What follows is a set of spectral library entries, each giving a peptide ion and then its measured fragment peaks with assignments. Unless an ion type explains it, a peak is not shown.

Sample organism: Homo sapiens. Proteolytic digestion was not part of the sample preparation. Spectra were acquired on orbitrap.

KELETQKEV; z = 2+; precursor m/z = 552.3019
moz:84.044 h:11 ann:imm E-H2O
moz:84.082 h:100 ann:imm K-NH3
moz:86.098 h:12 ann:imm L/I
moz:101.109 h:13 ann:a(1)
moz:102.056 h:11 ann:imm E
moz:229.119 h:51 ann:y(2)-H2O
moz:240.134 h:46 ann:b(2)-H2O
moz:241.117 h:5 ann:b(2)-NH3
moz:258.146 h:6 ann:b(2)
moz:371.229 h:14 ann:b(3)
moz:375.226 h:15 ann:y(3)
moz:485.256 h:7 ann:b(8)-NH3^2+
moz:500.268 h:7 ann:b(4)
moz:601.318 h:5 ann:b(5)
moz:711.371 h:6 ann:b(6)-H2O
moz:712.362 h:11 ann:b(6)-NH3
moz:729.377 h:37 ann:b(6)
moz:733.363 h:8 ann:y(6)
moz:846.455 h:18 ann:y(7)
moz:857.470 h:24 ann:b(7)
moz:958.523 h:16 ann:a(8)
moz:968.500 h:31 ann:b(8)-H2O
moz:975.505 h:10 ann:y(8)
moz:986.522 h:52 ann:b(8)
Confidence: firm

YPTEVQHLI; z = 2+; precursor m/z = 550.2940
moz:84.045 h:7 ann:imm E-H2O
moz:86.097 h:100 ann:imm L/I
moz:101.072 h:5 ann:imm Q
moz:102.056 h:4 ann:imm E
moz:110.072 h:52 ann:imm H
moz:132.102 h:7 ann:y(1)
moz:136.076 h:81 ann:imm Y
moz:171.113 h:9 ann:internal-PT-CO
moz:199.108 h:12 ann:internal-PT
moz:213.087 h:3 ann:internal-TE-H2O
moz:227.176 h:10 ann:y(2)-H2O
moz:228.135 h:3 ann:internal-VQ
moz:231.098 h:5 ann:internal-TE
moz:233.129 h:25 ann:a(2)
moz:245.187 h:9 ann:y(2)
moz:251.151 h:7 ann:internal-HL
moz:261.124 h:14 ann:b(2)
moz:328.151 h:4 ann:internal-PTE
moz:365.193 h:6 ann:internal-VQH
moz:382.244 h:22 ann:y(3)
moz:493.277 h:3 ann:y(4)-NH3
moz:510.305 h:4 ann:y(4)
moz:541.780 h:4 ann:prec-NH3^2+
moz:555.276 h:8 ann:internal-PTEVQ
moz:609.374 h:10 ann:y(5)
moz:692.337 h:63 ann:internal-PTEVQH
moz:718.343 h:21 ann:b(6)
moz:720.407 h:4 ann:y(6)-H2O
moz:738.422 h:13 ann:y(6)
moz:827.405 h:15 ann:a(7)
moz:839.464 h:35 ann:y(7)
moz:855.403 h:50 ann:b(7)
moz:936.511 h:74 ann:y(8)
moz:968.482 h:8 ann:b(8)
Confidence: firm

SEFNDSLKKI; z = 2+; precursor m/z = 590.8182
moz:84.046 h:17 ann:imm E-H2O
moz:84.082 h:60 ann:imm K-NH3
moz:86.097 h:100 ann:imm L/I
moz:87.056 h:8 ann:imm N
moz:102.056 h:8 ann:imm E
moz:120.081 h:90 ann:imm F
moz:132.103 h:15 ann:y(1)
moz:189.087 h:67 ann:a(2)
moz:217.082 h:68 ann:b(2)
moz:260.198 h:23 ann:y(2)
moz:377.147 h:11 ann:internal-FND
moz:388.295 h:11 ann:y(3)
moz:409.245 h:6 ann:y(7)^2+
moz:588.411 h:14 ann:y(5)
moz:703.439 h:17 ann:y(6)
moz:800.461 h:6 ann:y(7)-NH3
moz:817.482 h:34 ann:y(7)
moz:964.559 h:98 ann:y(8)
Confidence: firm

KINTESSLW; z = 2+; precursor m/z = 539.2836
moz:84.045 h:4 ann:imm E-H2O
moz:84.082 h:25 ann:imm K-NH3
moz:86.097 h:79 ann:imm L/I
moz:102.056 h:3 ann:imm E
moz:159.092 h:29 ann:imm W
moz:187.087 h:3 ann:y(1)-H2O
moz:205.098 h:100 ann:y(1)
moz:216.098 h:5 ann:internal-NT
moz:318.182 h:8 ann:y(2)
moz:356.230 h:2 ann:b(3)
moz:568.310 h:2 ann:b(5)-H2O
moz:586.320 h:6 ann:b(5)
moz:655.338 h:2 ann:b(6)-H2O
moz:673.359 h:2 ann:b(6)
moz:732.388 h:2 ann:a(7)
moz:742.373 h:23 ann:b(7)-H2O
moz:760.390 h:22 ann:b(7)
moz:845.480 h:18 ann:a(8)
moz:855.462 h:12 ann:b(8)-H2O
moz:873.473 h:29 ann:b(8)
Confidence: firm

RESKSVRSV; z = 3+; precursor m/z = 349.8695
moz:84.045 h:3 ann:imm E-H2O
moz:84.082 h:48 ann:imm K-NH3
moz:112.087 h:4 ann:imm R-NH3
moz:118.087 h:3 ann:y(1)
moz:198.123 h:3 ann:internal-SK-H2O
moz:216.135 h:3 ann:internal-SK
moz:251.141 h:2 ann:b(4)^2+
moz:258.157 h:2 ann:a(2)
moz:269.125 h:3 ann:b(2)-NH3
moz:285.654 h:10 ann:b(5)-H2O^2+
moz:286.151 h:30 ann:b(2)
moz:294.660 h:12 ann:b(5)^2+
moz:343.210 h:3 ann:y(3)-H2O
moz:343.865 h:10 ann:prec-H2O^3+
moz:344.196 h:17 ann:b(6)^2+
moz:345.189 h:17 ann:a(3)
moz:355.173 h:12 ann:b(3)-H2O
moz:361.219 h:24 ann:y(3)
moz:373.184 h:26 ann:b(3)
moz:381.727 h:2 ann:y(7)^2+
moz:460.290 h:28 ann:y(4)
moz:501.279 h:26 ann:b(4)
moz:529.313 h:2 ann:y(5)-H2O
moz:547.321 h:100 ann:y(5)
moz:930.515 h:18 ann:b(8)
Confidence: firm